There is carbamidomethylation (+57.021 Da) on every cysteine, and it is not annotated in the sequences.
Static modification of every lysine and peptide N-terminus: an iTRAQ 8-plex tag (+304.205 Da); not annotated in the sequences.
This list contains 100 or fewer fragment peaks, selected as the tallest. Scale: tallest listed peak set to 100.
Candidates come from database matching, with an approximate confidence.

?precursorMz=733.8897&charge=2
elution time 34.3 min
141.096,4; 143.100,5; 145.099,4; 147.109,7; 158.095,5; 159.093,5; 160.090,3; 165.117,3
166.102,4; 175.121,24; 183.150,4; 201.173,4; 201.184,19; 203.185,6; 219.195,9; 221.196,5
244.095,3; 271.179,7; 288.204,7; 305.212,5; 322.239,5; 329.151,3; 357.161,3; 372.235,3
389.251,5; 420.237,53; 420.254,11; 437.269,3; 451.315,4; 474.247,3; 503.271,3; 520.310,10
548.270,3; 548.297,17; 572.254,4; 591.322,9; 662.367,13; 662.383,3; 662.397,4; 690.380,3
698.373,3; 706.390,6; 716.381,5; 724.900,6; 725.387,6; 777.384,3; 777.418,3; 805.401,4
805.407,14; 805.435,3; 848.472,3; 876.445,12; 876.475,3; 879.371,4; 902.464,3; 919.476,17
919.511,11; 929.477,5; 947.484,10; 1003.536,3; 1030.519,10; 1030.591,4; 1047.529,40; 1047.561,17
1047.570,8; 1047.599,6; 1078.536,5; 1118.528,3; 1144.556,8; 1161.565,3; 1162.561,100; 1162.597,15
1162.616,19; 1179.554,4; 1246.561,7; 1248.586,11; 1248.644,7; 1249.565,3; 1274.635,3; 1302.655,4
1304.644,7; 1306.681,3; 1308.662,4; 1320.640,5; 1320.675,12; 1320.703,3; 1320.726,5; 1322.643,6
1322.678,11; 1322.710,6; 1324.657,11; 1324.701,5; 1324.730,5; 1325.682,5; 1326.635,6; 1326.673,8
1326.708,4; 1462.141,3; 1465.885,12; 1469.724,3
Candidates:
1. DQWAAAMTLR | 0.99
PTMs: only the fixed ones
Calculated monoisotopic mass: 1465.7654 Da
Mass error: -0.4 ppm
Share of listed intensity explained: 50%
Species: Felis catus
Assigned peaks: 175.121 y1; 288.204 y2; 389.251 y3; 591.322 y5; 662.367 y6; 919.476 y8; 1047.529 y9; 420.237 b1; 548.297 b2; 805.407 b4; 876.445 b5; 947.484 b6; 1078.536 b7; 1179.554 b8; 158.095 y1-NH3; 271.179 y2-NH3; 503.271 y4-NH3; 902.464 y8-NH3; 1030.519 y9-NH3; 716.381 b3-H2O; 929.477 b6-H2O; 1161.565 b8-H2O; 1162.561 b8-NH3; 1274.635 b9-H2O; 520.310 a2; 706.390 a3; 777.418 a4; 725.387 precursor-NH3++; 159.093 Imm-W; 305.212 intact tag

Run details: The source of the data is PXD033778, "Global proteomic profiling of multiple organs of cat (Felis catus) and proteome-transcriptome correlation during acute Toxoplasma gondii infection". The sample was sourced from Felis catus. Sample details: time: 7 days post-infection. The proteins underwent trypsin digestion. Recorded on TripleTOF 5600.